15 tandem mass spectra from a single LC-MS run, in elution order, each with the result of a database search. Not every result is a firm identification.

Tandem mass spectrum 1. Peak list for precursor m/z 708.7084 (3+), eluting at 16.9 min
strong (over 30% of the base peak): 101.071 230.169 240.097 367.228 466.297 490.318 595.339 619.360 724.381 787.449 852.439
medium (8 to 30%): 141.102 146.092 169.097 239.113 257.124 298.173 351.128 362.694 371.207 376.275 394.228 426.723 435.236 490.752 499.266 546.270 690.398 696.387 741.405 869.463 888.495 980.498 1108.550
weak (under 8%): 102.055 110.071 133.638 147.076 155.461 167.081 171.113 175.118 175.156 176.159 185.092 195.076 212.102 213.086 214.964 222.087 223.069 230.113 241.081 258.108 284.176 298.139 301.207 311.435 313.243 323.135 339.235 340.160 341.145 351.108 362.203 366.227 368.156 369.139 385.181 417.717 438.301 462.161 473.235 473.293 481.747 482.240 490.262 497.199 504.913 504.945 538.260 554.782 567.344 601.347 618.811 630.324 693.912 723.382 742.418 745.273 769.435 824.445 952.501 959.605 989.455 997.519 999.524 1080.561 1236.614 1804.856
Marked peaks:
376.275	y1 +K(tmt)
490.318	y2 +N
619.360	y3 +E
690.398	y4 +A
787.449	y5 +P
394.228	y5++
888.495	y6 +T
367.228	b1 +(tmt)-H
466.297	b2 +V
595.339	b3 +E
298.173	b3++
724.381	b4 +E
362.694	b4++
852.439	b5 +Q
426.723	b5++
980.498	b6 +Q
490.752	b6++
1108.550	b7 +Q
554.782	b7++
1236.614	b8 +Q
618.811	b8++
473.293	y2-NH3
601.347	y3-H2O
769.435	y5-H2O
999.524	y7-NH3
417.717	b5-H2O++
481.747	b6-H2O++
482.240	b6-NH3++
546.270	b7-NH3++
339.235	a1
438.301	a2
567.344	a3
696.387	a4
824.445	a5
952.501	a6
1080.561	a7
141.102	int(PA-CO)
169.097	int(PA)
212.102	int(QT-H2O)
230.113	int(QT)
240.097	int(EQ-H2O)
257.124	int(QQ)
258.108	int(EQ)
298.139	int(PAE)
385.181	int(QQQ)
101.071	immonium Q
102.055	immonium E
110.071	immonium H
230.169	whole tag
Candidate sequences:
  (tmt)-HVEEQQQQTPAENK(tmt) | confident, 99%
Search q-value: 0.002
Species: Homo sapiens
Order not fixed by the main ion series: none

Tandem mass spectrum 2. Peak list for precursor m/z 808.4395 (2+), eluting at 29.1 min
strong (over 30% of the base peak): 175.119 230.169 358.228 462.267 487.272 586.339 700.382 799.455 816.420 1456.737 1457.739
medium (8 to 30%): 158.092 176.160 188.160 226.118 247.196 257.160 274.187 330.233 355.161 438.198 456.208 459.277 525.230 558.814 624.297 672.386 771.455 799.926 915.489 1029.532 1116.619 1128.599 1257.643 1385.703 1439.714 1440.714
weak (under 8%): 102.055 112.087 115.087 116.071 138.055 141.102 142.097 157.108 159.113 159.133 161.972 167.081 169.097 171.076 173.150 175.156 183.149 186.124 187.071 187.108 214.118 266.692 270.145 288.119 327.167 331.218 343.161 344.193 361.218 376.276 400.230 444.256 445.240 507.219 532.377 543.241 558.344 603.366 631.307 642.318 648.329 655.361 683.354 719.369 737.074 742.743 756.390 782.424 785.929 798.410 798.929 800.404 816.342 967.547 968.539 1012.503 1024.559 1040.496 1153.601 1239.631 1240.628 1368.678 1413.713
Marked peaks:
175.119	y1 +R
274.187	y2 +V
361.218	y3 +S
462.267	y4 +T
648.329	y6 +GE
719.369	y7 +A
816.420	y8 +P
915.489	y9 +V
1029.532	y10 +N
1128.599	y11 +V
1257.643	y12 +E
358.228	b1 +(tmt)-Q
487.272	b2 +E
586.339	b3 +V
700.382	b4 +N
799.455	b5 +V
967.547	b7 +PA
1024.559	b8 +G
1153.601	b9 +E
157.108	y1-H2O
158.092	y1-NH3
257.160	y2-NH3
344.193	y3-NH3
444.256	y4-H2O
445.240	y4-NH3
631.307	y6-NH3
798.410	y8-H2O
1012.503	y10-NH3
1239.631	y12-H2O
683.354	b4-NH3
782.424	b5-NH3
330.233	a1
459.277	a2
558.344	a3
672.386	a4
771.455	a5
798.929	precursor-H2O++
141.102	int(PA-CO)
159.113	int(SV-CO)
169.097	int(PA)
186.124	int(VN-CO)
187.071	int(GE)
187.108	int(SV)
214.118	int(VN)
226.118	int(PAG)
288.119	int(GET)
343.161	int(EVN)
355.161	int(PAGE)
456.208	int(PAGET)
543.241	int(PAGETS)
102.055	immonium E
112.087	immonium R-NH3
230.169	whole tag
1240.628	y12-H2O isotope
Candidate sequences:
  (tmt)-QEVNVPAGETSVR picked at isotope +1 | probable, 90%
Order not fixed by the main ion series: none

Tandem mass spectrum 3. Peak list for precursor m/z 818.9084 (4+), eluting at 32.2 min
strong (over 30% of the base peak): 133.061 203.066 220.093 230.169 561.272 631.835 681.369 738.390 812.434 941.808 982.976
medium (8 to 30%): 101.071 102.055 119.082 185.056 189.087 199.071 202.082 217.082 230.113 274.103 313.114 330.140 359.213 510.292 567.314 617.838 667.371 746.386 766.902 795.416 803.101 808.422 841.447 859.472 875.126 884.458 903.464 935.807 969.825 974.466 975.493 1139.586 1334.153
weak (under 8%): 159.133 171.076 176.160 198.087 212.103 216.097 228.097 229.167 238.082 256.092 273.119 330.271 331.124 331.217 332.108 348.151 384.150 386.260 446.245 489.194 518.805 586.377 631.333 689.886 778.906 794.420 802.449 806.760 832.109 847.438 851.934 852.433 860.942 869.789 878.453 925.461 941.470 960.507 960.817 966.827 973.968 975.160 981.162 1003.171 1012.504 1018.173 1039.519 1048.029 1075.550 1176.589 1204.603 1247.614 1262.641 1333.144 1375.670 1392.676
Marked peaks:
133.061	y1 +N
220.093	y2 +S
348.151	y3 +Q
359.213	b1 +(tmt)-E
446.245	b2 +S
561.272	b3 +D
510.292	b5++ +TK(tmt)
567.314	b6++ +N
631.835	b7++ +E
681.369	b8++ +V
738.390	b9++ +N
766.902	b10++ +G
860.942	b12++ +TS
925.461	b13++ +E
982.976	b14++ +D
1039.519	b15++ +I
812.434	b16+++ +K(tmt)
841.447	b17+++ +S
884.458	b18+++ +E
903.464	b19+++ +G
941.808	b20+++ +D
975.493	b21+++ +T
1018.173	b22+++ +Q
202.082	y2-H2O
203.066	y2-NH3
330.140	y3-H2O
331.124	y3-NH3
808.422	b11-H2O++
851.934	b12-H2O++
852.433	b12-NH3++
973.968	b14-H2O++
974.466	b14-NH3++
331.217	a1
171.076	int(TS-H2O)
189.087	int(TS)
198.087	int(QS-H2O)
199.071	int(DT-H2O)
212.103	int(TQ-H2O)
216.097	int(QS)
217.082	int(DT)
230.113	int(TQ)
256.092	int(SEG-H2O)
273.119	int(NGT)
274.103	int(SEG)
332.108	int(SED)
586.377	int(DIK(tmt))
101.071	immonium Q
102.055	immonium E
230.169	whole tag
Candidate sequences:
  (tmt)-ESDTK(tmt)NEVNGTSEDIK(tmt)SEGDTQSN picked at isotope +1 | confident, 99%
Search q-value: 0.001
Species: Homo sapiens
Order not fixed by the main ion series: T4-K5, T11-S12

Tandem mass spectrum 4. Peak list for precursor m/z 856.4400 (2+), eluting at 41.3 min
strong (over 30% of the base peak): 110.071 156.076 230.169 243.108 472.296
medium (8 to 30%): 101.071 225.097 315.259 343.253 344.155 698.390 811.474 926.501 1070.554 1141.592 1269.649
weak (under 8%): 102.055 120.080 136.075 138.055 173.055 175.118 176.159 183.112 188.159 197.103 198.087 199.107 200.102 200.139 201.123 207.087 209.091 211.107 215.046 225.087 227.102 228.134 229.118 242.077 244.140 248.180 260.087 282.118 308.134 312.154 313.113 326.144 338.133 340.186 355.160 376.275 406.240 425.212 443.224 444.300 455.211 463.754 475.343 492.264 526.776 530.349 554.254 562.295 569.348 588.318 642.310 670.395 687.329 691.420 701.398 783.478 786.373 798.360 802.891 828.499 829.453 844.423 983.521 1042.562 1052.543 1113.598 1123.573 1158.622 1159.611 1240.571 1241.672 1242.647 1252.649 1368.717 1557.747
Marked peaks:
156.076	y1 +H
243.108	y2 +S
344.155	y3 +T
443.224	y4 +V
786.373	y8
1240.571	y12
343.253	b1 +(tmt)-I
472.296	b2 +E
569.348	b3 +P
698.390	b4 +E
811.474	b5 +L
926.501	b6 +D
983.521	b7 +G
1070.554	b8 +S
1141.592	b9 +A
1269.649	b10 +Q
1368.717	b11 +V
225.097	y2-H2O
326.144	y3-H2O
425.212	y4-H2O
554.254	y5-NH3
1052.543	b8-H2O
1123.573	b9-H2O
315.259	a1
444.300	a2
670.395	a4
783.478	a5
1042.562	a8
1113.598	a9
173.055	int(DG)
183.112	int(VT-H2O)
199.107	int(EP-CO)
200.102	int(AQ)
200.139	int(QV-CO)
201.123	int(VT)
209.091	int(EP-H2O)
227.102	int(EP)
228.134	int(QV)
229.118	int(LD)
242.077	int(DGS-H2O)
260.087	int(DGS)
340.186	int(PEL)
455.211	int(PELD)
101.071	immonium Q
102.055	immonium E
110.071	immonium H
230.169	whole tag
Candidate sequences:
  (tmt)-IEPELDGSAQVTSH | confident, 99%
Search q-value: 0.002
Species: Homo sapiens
Order not fixed by the main ion series: none

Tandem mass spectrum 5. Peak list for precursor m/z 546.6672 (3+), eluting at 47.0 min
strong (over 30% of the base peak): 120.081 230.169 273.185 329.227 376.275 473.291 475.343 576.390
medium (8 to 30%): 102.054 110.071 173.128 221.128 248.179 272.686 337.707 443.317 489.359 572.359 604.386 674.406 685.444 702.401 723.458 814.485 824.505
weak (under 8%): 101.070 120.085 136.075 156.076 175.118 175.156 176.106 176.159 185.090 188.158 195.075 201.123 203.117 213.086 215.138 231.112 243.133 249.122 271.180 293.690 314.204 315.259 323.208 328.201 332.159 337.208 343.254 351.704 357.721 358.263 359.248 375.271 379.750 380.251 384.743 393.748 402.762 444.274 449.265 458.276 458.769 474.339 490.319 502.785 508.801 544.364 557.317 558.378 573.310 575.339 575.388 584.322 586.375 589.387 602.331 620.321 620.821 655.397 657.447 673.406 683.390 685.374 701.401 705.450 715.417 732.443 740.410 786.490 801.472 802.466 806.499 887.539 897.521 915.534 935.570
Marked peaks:
376.275	y1 +K(tmt)
475.343	y2 +V
576.390	y3 +T
723.458	y4 +F
824.505	y5 +T
473.291	b2 +K(tmt)D
572.359	b3 +V
685.444	b4 +L
814.485	b5 +E
915.534	b6 +T
358.263	y1-H2O
359.248	y1-NH3
558.378	y3-H2O
705.450	y4-H2O
806.499	y5-H2O
897.521	b6-H2O
449.265	b6-H2O++
544.364	a3
657.447	a4
786.490	a5
887.539	a6
173.128	int(TV-CO)
201.123	int(TV)
215.138	int(LE-CO)
221.128	int(TF-CO)
231.112	int(TF-H2O)
243.133	int(LE)
249.122	int(TF)
102.054	immonium E
120.081	immonium F
230.169	whole tag
Candidate sequences:
  K(tmt)DVLETFTVK(tmt) | likely, 80%
  (tmt)-KDVLETFTVK(tmt) | unlikely, 20%
The fragments leave the site open.
Species: Homo sapiens

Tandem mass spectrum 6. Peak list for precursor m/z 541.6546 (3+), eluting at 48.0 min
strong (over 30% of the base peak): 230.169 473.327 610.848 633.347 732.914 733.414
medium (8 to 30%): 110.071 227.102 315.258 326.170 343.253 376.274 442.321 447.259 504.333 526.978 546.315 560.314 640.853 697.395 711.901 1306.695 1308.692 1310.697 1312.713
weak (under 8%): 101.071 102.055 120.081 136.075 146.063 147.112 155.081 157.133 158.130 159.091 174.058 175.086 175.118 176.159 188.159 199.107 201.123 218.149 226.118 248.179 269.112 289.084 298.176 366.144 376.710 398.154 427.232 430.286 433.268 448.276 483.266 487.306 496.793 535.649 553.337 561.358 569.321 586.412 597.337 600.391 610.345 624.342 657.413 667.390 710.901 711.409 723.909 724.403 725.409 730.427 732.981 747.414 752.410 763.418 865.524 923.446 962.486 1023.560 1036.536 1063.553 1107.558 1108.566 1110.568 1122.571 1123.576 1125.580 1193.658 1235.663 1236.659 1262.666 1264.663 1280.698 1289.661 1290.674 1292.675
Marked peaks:
376.274	y1 +K(tmt)
504.333	y2 +Q
752.410	y4 +PE(na)
376.710	y4++
427.232	y5++ +T
1023.560	y7 +GL
1193.658	y9 +GL
597.337	y9++
1280.698	y10 +S
640.853	y10++
343.253	b1 +(tmt)-I
430.286	b2 +S
487.306	b3 +G
600.391	b4 +L
657.413	b5 +G
560.314	y8-NH3++
315.258	a1
535.649	precursor-H2O+++
101.071	immonium Q
230.169	whole tag
Candidate sequences:
  (tmt)-ISGLGLTPEQK(tmt) with a sodium ion in place of a proton (+21.982 Da); the site is not settled | possible, 40%

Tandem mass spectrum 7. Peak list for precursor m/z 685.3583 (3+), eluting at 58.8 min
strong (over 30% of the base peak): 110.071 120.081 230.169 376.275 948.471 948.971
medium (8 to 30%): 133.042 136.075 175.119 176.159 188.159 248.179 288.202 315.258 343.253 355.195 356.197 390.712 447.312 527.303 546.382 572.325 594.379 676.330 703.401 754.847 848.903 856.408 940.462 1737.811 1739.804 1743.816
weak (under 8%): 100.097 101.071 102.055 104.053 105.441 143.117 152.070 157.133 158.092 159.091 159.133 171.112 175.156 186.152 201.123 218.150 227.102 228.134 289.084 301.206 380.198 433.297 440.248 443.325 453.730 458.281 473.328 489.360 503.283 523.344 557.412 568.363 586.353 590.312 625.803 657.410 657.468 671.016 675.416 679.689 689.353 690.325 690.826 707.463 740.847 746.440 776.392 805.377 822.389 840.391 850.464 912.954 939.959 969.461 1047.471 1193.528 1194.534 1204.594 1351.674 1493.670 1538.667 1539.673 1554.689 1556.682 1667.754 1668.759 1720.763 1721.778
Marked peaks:
376.275	y1 +K(tmt)
447.312	y2 +A
546.382	y3 +V
675.416	y4 +E
1204.594	y8
1351.674	y9 +F
676.330	y9++
776.392	y11++ +SL
856.408	y12++ +C(cam)
343.253	b1 +(tmt)-L
503.283	b2 +C(cam)
590.312	b3 +S
703.401	b4 +L
850.464	b5 +F
657.410	y4-H2O
315.258	a1
679.689	precursor-NH3+++
102.055	immonium E
120.081	immonium F
133.042	immonium C(cam)
136.075	immonium Y
230.169	whole tag
Candidate sequences:
  (tmt)-LC(cam)SLFYTNEEVAK(tmt) and a sodium ion in place of a proton (+21.982 Da), position not fixed by the fragments | probable, 90%
Species: Homo sapiens

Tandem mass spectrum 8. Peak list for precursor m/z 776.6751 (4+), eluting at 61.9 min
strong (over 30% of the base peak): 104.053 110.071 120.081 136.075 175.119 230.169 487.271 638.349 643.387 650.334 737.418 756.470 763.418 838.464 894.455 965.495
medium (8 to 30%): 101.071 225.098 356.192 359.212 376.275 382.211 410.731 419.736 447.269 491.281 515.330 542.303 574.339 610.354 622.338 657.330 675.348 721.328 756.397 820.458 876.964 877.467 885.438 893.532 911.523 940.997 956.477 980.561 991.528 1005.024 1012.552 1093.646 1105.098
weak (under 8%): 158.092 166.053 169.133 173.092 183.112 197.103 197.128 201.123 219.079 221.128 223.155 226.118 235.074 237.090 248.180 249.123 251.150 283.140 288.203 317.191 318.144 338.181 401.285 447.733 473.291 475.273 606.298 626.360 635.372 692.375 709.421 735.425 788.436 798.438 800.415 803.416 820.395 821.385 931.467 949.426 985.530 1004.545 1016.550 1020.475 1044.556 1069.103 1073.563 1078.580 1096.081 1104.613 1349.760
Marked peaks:
175.119	y1 +R
288.203	y2 +I
401.285	y3 +L
515.330	y4 +N
643.387	y5 +Q
756.470	y6 +L
893.532	y7 +H
447.269	y7++
980.561	y8 +S
1093.646	y9 +L
1349.760	y11 +QQ
911.523	y13++ +K(tmt)D
1012.552	y15++ +SD
1069.103	y16++ +I
1104.613	y17++ +A
359.212	b1 +(tmt)-E
487.271	b2 +Q
650.334	b3 +Y
763.418	b4 +L
894.455	b5 +M
965.495	b6 +A
1078.580	b7 +I
876.964	b11++
940.997	b12++ +Q
1005.024	b13++ +Q
158.092	y1-NH3
626.360	y5-NH3
1096.081	b15-H2O++
622.338	a3
735.425	a4
183.112	int(IS-H2O)
197.103	int(SH-CO)
201.123	int(IS)
223.155	int(HL-CO)
225.098	int(SH)
251.150	int(HL)
338.181	int(LSH)
356.192	int(LQN)
473.291	int(DK(tmt))
675.348	int(SDK(tmt)D)
101.071	immonium Q
104.053	immonium M
110.071	immonium H
136.075	immonium Y
230.169	whole tag
877.467	b11++ isotope
Candidate sequences:
  (tmt)-EQYLMAISDK(tmt)DQQLSHLQNLIR picked at isotope +2 | confident, 99%
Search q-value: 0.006
Species: Homo sapiens
Order not fixed by the main ion series: S8-D9, K10-D11

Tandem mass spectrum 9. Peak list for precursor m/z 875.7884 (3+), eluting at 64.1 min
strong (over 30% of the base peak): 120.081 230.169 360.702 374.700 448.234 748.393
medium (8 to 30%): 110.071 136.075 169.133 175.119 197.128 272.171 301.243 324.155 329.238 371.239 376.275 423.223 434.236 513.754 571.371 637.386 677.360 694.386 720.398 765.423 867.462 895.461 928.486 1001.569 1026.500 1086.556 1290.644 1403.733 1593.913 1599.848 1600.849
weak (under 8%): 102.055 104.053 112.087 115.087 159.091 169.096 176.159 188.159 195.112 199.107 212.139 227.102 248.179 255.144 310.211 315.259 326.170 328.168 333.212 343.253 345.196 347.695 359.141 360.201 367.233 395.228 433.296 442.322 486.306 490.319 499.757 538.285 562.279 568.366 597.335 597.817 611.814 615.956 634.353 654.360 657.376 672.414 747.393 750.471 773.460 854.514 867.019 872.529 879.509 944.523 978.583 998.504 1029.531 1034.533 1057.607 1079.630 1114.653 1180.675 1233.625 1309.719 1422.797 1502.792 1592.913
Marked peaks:
175.119	y1 +R
272.171	y2 +P
371.239	y3 +V
597.335	y5 +PE
694.386	y6 +P
347.695	y6++
765.423	y7 +A
928.486	y8 +Y
1029.531	y9 +T
1086.556	y10 +G
1233.625	y11 +F
1290.644	y12 +G
1403.733	y13 +L
1502.792	y14 +V
1599.848	y15 +P
343.253	b1 +(tmt)-L
748.393	b5
374.700	b5++
895.461	b6 +F
448.234	b6++
1026.500	b7 +M
513.754	b7++
562.279	b8++ +P
611.814	b9++ +V
255.144	y2-NH3
677.360	y6-NH3
315.259	a1
720.398	a5
867.462	a6
998.504	a7
169.096	int(AP)
169.133	int(PV-CO)
195.112	int(PP)
197.128	int(PV)
199.107	int(PE-CO)
227.102	int(PE)
310.211	int(PVL)
324.155	int(PPE)
326.170	int(PEV)
328.168	int(MPV)
367.233	int(PVLG)
423.223	int(PPEV)
102.055	immonium E
104.053	immonium M
110.071	immonium H
112.087	immonium R-NH3
120.081	immonium F
136.075	immonium Y
230.169	whole tag
1600.849	y15 isotope
Candidate sequences:
  (tmt)-LND(-h2o)GHFMPVLGFGTYAPPEVPR | probable, 85%
Order not fixed by the main ion series: N2-H5, P18-E19

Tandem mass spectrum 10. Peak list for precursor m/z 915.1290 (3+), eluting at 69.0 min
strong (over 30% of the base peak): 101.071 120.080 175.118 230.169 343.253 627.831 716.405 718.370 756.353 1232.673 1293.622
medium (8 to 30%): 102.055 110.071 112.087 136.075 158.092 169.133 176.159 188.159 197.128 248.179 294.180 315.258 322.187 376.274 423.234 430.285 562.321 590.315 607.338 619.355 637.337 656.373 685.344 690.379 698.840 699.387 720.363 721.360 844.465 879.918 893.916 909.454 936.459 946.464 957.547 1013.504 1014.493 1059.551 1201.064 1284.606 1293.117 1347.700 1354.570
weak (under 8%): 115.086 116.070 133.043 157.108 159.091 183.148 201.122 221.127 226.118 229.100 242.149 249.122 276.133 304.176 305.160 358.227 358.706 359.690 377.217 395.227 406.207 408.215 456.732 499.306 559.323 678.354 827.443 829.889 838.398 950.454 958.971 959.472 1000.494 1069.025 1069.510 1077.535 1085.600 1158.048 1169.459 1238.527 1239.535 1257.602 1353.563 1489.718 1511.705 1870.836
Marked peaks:
175.118	y1 +R
322.187	y2 +F
423.234	y3 +T
619.355	y5 +PV
716.405	y6 +P
358.706	y6++
844.465	y7 +Q
957.547	y8 +L
1085.600	y9 +Q
1232.673	y10 +F
1347.700	y11 +D
1013.504	y17++
1077.535	y18++ +Q
1201.064	y20++ +SC(cam)
343.253	b1 +(tmt)-L
430.285	b2 +S
590.315	b3 +C(cam)
718.370	b4 +Q
946.464	b6 +PM
1059.551	b7 +L
1511.705	b11
157.108	y1-H2O
158.092	y1-NH3
304.176	y2-H2O
305.160	y2-NH3
406.207	y3-NH3
827.443	y7-NH3
1069.025	y18-NH3++
315.258	a1
562.321	a3
690.379	a4
909.454	precursor-NH3+++
169.133	int(PV-CO)
197.128	int(PV)
201.122	int(LS)
221.127	int(TF-CO)
226.118	int(QP)
229.100	int(PM)
242.149	int(QL)
249.122	int(TF)
276.133	int(FQ)
294.180	int(PPV)
395.227	int(PPVT)
101.071	immonium Q
112.087	immonium R-NH3
120.080	immonium F
133.043	immonium C(cam)
230.169	whole tag
Candidate sequences:
  (tmt)-LSC(cam)QPMLSLDDFQLQPPVTFR with a sodium ion in place of a proton (+21.982 Da); the site is not settled | probable, 90%
Species: Homo sapiens

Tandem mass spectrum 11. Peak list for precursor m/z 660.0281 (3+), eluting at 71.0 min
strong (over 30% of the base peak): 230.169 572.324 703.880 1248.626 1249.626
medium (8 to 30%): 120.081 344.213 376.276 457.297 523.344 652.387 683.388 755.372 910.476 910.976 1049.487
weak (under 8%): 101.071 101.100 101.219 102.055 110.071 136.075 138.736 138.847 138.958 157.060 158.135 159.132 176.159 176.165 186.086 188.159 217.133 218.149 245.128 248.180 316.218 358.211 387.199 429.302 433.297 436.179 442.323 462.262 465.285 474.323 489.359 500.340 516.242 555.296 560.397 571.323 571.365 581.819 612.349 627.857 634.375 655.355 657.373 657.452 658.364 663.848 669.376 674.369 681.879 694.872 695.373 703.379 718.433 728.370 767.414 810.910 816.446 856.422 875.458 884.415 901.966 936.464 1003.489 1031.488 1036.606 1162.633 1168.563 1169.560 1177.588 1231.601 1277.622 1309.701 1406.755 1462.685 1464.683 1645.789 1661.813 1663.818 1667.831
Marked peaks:
376.276	y1 +K(tmt)
523.344	y2 +F
652.387	y3 +E
936.464	y5 +FD(na)
1162.633	y7 +LL
581.819	y7++
1309.701	y8 +F
655.355	y8++
1406.755	y9 +P
703.880	y9++
344.213	b1 +(tmt)-N
457.297	b2 +L
572.324	b3 +D
669.376	b4 +P
816.446	b5 +F
634.375	y3-H2O
694.872	y9-H2O++
695.373	y9-NH3++
555.296	b3-NH3
316.218	a1
429.302	a2
217.133	int(PF-CO)
245.128	int(PF)
358.211	int(PFL)
755.372	int(PFLLFD(na))
102.055	immonium E
120.081	immonium F
230.169	whole tag
Candidate sequences:
  (tmt)-NLDPFLLFDEFK(tmt) + a sodium ion in place of a proton (+21.982 Da) (site open) | probable, 90%
Species: Homo sapiens

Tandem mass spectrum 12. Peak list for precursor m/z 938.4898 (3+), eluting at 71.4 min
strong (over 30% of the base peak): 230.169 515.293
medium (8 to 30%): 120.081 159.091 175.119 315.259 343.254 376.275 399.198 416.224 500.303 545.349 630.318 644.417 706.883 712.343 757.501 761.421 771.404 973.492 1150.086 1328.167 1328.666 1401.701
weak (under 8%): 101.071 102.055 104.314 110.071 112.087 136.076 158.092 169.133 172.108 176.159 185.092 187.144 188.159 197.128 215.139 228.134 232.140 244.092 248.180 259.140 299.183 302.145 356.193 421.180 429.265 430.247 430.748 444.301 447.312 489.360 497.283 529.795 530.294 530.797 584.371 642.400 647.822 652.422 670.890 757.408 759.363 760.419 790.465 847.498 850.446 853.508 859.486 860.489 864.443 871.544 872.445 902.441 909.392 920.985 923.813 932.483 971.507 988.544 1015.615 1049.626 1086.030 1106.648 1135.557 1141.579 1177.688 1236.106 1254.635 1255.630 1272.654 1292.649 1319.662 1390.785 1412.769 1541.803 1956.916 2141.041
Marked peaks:
175.119	y1 +R
232.140	y2 +G
416.224	y4 +PS
515.293	y5 +V
630.318	y6 +D
759.363	y7 +E
872.445	y8 +L
973.492	y9 +T
1272.654	y11 +WL
1401.701	y12 +E
1236.106	y22++
343.254	b1 +(tmt)-L
444.301	b2 +T
545.349	b3 +T
644.417	b4 +V
757.501	b5 +L
871.544	b6 +N
1412.769	b11
1541.803	b12 +E
158.092	y1-NH3
302.145	y3-NH3
399.198	y4-NH3
497.283	y5-H2O
1254.635	y11-H2O
1255.630	y11-NH3
315.259	a1
932.483	precursor-H2O+++
169.133	int(VP-CO)
185.092	int(PS)
187.144	int(LT-CO)
197.128	int(VP)
215.139	int(LT)
228.134	int(LN)
102.055	immonium E
112.087	immonium R-NH3
120.081	immonium F
159.091	immonium W
230.169	whole tag
Candidate sequences:
  (tmt)-LTTVLNSGFLDEWLTLEDVPSGR, carrying a sodium ion in place of a proton (+21.982 Da) at an undetermined site | probable, 90%
Species: Homo sapiens

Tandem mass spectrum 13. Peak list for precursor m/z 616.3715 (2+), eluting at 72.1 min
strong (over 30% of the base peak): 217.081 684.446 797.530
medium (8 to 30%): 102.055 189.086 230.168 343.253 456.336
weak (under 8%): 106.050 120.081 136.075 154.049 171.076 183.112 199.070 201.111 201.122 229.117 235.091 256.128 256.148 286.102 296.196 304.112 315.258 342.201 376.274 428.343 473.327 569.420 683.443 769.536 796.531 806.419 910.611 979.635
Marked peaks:
106.050	y1 +S
235.091	y2 +E
343.253	b1 +(tmt)-I
456.336	b2 +I
569.420	b3 +L
684.446	b4 +D
797.530	b5 +L
910.611	b6 +I
217.081	y2-H2O
304.112	y3-H2O
979.635	b7-H2O
315.258	a1
428.343	a2
769.536	a5
183.112	int(IS-H2O)
201.122	int(IS)
229.117	int(LD)
342.201	int(ILD)
102.055	immonium E
230.168	whole tag
Candidate sequences:
  (tmt)-IILDLISES | confident, 99%
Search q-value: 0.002
Species: Homo sapiens
Order not fixed by the main ion series: none

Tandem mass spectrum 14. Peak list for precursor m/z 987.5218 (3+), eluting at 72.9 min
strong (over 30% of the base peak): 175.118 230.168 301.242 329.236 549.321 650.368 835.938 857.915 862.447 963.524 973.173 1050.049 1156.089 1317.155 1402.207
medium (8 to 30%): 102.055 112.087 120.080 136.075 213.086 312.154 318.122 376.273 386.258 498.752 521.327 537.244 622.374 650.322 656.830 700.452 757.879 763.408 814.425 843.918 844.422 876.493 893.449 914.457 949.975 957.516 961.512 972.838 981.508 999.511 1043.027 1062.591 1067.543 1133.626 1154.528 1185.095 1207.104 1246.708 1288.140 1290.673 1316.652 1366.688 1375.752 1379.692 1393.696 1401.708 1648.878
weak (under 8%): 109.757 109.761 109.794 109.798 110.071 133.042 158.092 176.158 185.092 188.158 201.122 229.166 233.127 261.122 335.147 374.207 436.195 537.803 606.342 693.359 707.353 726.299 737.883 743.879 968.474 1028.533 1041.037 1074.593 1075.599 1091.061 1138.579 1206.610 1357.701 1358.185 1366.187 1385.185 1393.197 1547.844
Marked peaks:
175.118	y1 +R
335.147	y2 +C(cam)
436.195	y3 +T
537.244	y4 +T
650.322	y5 +L
763.408	y6 +L
876.493	y7 +L
963.524	y8 +S
1062.591	y9 +V
1133.626	y10 +A
1246.708	y11 +L
1375.752	y12 +E
1547.844	y14 +TA
1648.878	y15 +T
893.449	y16++ +D(na)
1050.049	y19++ +VLT
1156.089	y21++ +PD
1206.610	y22++ +T
1288.140	y23++ +Y
1316.652	y24++ +G
329.236	b1 +(tmt)-V
386.258	b2 +G
549.321	b3 +Y
650.368	b4 +T
862.447	b6 +PD
961.512	b7 +V
1074.593	b8 +L
158.092	y1-NH3
318.122	y2-NH3
1041.037	y19-H2O++
301.242	a1
521.327	a3
622.374	a4
981.508	precursor-H2O+++
185.092	int(PD-CO)
201.122	int(SL)
213.086	int(PD)
312.154	int(PDV)
102.055	immonium E
112.087	immonium R-NH3
133.042	immonium C(cam)
136.075	immonium Y
230.168	whole tag
1207.104	y22++ isotope
1317.155	y24++ isotope
Candidate sequences:
  (tmt)-VGYTPDVLTDTTAELAVSLLLTTC(cam)R with a sodium ion in place of a proton (+21.982 Da) (unlocalised) | probable, 90%
Species: Homo sapiens

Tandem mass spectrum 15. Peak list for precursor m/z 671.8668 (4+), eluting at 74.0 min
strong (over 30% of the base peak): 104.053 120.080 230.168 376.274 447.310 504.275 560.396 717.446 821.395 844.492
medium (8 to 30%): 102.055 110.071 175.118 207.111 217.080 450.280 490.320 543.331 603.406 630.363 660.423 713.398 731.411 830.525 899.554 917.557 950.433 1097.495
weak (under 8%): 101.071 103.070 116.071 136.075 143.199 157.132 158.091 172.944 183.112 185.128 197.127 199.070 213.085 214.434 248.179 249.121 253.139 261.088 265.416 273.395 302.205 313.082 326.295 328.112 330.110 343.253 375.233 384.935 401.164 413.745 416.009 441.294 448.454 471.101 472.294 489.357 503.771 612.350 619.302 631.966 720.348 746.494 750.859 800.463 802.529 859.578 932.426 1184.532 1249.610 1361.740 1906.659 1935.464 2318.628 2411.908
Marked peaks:
376.274	y1 +K(tmt)
447.310	y2 +A
560.396	y3 +L
746.494	y5 +SV
859.578	y6 +L
472.294	b2 +(tmt)-EI
543.331	b3 +A
630.363	b4 +S
731.411	b5 +T
844.492	b6 +L
612.350	b4-H2O
713.398	b5-H2O
102.055	immonium E
104.053	immonium M
230.168	whole tag
Candidate sequences:
  (tmt)-EIASTLMESEMMEILSVLAK(tmt) picked at isotope +1 | confident, 99%
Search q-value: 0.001
Species: Homo sapiens
Order not fixed by the main ion series: E1-I2, M7-I14, S16-V17

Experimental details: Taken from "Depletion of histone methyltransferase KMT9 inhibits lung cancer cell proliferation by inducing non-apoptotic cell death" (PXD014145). The biological material was derived from Homo sapiens. The sample: strain: A549; material: cells; time: 3 days after transfection; medium: DMEM with 10% fetal calf serum; mixed conditions: siControl and siKMT9alpha knock-down, 4 replicates each. For digestion, trypsin was used. How were the spectra acquired? On Q Exactive, using HCD.